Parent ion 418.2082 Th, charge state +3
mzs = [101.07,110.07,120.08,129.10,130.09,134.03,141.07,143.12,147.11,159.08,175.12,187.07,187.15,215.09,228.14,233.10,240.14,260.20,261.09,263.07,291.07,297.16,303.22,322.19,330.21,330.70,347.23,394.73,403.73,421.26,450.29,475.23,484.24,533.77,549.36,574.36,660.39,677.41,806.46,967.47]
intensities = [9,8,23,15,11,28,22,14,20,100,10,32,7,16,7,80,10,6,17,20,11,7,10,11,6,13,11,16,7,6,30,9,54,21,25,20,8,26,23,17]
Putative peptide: DAVC[Carbamidomethyl]EQ[Deamidated]VFRK
Match confidence: high, 99%
Precursor error: +8.8 ppm; Matched intensity: 47%; Protein: Retinol-binding protein 5 (RBP5, P82980); Residues: 124-133; Organism: Homo sapiens; Order taken from the database: D1-A2, C4-Q6
Peak annotations: [(147.11, "y1"), (303.22, "y2"), (450.29, "y3"), (549.36, "y4"), (967.47, "y7"), (484.24, "y7++"), (533.77, "y8++"), (187.07, "b2"), (129.10, "y1-H2O"), (130.09, "y1-NH3"), (475.23, "y7-H2O++"), (159.08, "a2"), (120.08, "imm(F)")]

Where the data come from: Organism: Homo sapiens. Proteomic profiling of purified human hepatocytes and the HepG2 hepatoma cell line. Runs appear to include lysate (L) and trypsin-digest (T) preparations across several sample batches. Experimental condition: method: Q Exactive, LC-MS/MS. The digesting enzyme was trypsin. Peptides were fragmented with HCD.